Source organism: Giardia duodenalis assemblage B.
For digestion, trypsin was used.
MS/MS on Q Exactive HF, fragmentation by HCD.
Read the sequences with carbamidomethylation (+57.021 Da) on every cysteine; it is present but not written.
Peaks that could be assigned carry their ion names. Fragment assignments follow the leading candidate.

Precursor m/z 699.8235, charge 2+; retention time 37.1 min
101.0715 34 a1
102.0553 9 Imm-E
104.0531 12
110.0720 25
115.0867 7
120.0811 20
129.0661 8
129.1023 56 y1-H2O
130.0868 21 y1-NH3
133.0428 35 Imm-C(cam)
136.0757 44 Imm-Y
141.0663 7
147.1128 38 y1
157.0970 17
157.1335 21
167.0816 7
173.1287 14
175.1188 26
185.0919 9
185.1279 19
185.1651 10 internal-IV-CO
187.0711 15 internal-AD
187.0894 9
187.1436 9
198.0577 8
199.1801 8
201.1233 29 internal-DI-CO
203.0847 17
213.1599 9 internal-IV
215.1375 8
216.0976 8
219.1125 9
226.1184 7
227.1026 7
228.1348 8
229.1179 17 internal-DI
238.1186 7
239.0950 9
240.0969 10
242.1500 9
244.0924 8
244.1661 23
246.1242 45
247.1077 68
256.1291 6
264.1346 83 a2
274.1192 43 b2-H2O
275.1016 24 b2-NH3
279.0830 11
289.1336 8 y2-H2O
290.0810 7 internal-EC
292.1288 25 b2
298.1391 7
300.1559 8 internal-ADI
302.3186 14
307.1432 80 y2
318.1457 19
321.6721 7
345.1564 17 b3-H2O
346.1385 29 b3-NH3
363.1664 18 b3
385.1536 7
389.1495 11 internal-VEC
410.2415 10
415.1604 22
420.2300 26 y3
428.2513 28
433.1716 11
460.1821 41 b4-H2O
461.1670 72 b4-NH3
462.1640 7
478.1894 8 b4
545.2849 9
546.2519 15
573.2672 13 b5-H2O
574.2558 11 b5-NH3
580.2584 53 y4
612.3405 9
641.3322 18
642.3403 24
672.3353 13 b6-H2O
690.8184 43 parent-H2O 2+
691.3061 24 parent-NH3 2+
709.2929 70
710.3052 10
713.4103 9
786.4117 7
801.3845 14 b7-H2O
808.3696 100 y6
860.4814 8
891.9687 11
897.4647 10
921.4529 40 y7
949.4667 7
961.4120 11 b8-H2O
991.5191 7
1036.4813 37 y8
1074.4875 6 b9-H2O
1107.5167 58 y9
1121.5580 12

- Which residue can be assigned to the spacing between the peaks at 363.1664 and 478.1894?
  The residue mass of aspartate (D) is 115.0269, which matches the gap of 115.0230.

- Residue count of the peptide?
  The peptide has 11 residues.

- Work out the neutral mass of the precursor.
  It comes to 1397.632 Da, via (m/z − 1.00728) × 2.

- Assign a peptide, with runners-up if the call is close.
  QYADIVECLCK
Confidence: confident

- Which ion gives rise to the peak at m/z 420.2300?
  The ion at m/z 420.2300 is y3, corresponding to the last 3 residues (LCK), charge 1+.